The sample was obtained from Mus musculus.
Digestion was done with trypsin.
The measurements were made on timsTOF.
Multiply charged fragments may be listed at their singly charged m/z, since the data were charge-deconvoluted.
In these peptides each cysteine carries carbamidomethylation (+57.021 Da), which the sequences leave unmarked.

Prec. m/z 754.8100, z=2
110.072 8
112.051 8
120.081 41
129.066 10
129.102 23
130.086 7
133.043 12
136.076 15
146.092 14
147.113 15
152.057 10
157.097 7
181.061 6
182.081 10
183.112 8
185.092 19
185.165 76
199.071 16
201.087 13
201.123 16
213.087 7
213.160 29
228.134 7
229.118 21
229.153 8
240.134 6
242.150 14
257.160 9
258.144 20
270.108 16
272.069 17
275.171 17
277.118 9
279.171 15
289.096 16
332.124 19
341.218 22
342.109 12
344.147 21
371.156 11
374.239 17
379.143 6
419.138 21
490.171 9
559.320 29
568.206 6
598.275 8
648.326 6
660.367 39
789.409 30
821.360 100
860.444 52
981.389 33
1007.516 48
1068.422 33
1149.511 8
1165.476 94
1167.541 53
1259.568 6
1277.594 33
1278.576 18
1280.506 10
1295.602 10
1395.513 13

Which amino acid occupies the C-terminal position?
Residue: tyrosine (Y).

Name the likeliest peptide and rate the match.
LDDPSCPRPECY (confidence 0.99)

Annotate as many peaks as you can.
* 821.360 = y_6
* 1165.476 = y_9
* 1068.422 = y_8
* 981.389 = y_7
* 229.118 = b_2
* 344.147 = b_3
* 201.123 = a_2
* 136.076 = Imm-Y
* 133.043 = Imm-C(cam)
* 342.109 = y_2
* 1280.506 = y_10
* 182.081 = y_1
* 598.275 = PSCPR internal
* 568.206 = y_4

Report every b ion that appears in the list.
b2 and b3.

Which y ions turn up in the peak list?
y1, y2, y4, y6, y7, y8, y9 and y10.